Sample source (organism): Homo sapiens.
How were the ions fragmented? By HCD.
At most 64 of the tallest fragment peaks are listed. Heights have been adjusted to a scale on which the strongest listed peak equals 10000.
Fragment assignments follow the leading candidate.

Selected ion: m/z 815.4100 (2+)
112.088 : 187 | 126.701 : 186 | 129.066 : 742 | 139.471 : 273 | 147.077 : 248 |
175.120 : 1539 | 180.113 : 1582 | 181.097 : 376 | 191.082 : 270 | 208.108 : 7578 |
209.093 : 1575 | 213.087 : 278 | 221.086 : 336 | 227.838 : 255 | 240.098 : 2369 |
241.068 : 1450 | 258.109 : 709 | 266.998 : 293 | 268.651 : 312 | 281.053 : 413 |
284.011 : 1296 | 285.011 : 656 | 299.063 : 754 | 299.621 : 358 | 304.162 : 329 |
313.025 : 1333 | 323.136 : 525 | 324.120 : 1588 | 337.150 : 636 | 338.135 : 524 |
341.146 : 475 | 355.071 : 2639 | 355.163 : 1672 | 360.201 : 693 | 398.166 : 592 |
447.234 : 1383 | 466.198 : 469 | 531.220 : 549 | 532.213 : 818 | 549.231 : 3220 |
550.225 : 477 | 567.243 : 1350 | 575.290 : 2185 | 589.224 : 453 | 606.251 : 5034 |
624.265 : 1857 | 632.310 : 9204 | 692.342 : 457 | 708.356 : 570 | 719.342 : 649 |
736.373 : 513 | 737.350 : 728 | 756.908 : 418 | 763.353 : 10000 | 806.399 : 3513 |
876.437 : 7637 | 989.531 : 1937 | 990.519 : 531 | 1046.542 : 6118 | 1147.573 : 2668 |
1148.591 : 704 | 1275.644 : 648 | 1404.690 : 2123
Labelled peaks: 175.12 (y1), 360.20 (y4), 447.23 (y5), 575.29 (y7), 632.31 (y8), 763.35 (y9), 876.44 (y10), 989.53 (y11), 1046.54 (y12), 1147.57 (y13), 1275.64 (y14), 1404.69 (y15), 355.16 (b3), 208.11 (b2-H2O), 209.09 (b2-NH3), 337.15 (b3-H2O), 338.14 (b3-NH3), 466.20 (b4-NH3), 567.24 (b5-NH3), 624.27 (b6-NH3), 736.37 (b7-H2O), 737.35 (b7-NH3), 806.40 (precursor-H2O(2+)), 129.07 (GA internal), 240.10 (EQ-H2O internal), 258.11 (EQ internal), 112.09 (Imm-R-NH3)
First choice: QPEQTGLLMGGASGGAR
P(correct): 0.90
Calculated monoisotopic mass: 1628.7941 Da | Precursor error: +7.0 ppm | Explained intensity: 70% | Backbone bonds with an ion: 12 of 16 | Protein match: Basal cell adhesion molecule (BCAM, P50895) | Location: 602-618 | Species: Homo sapiens | Neutral mass: 1628.805 Da | Stretches of unproven order: Q1-P2, G11-A12, G14-A16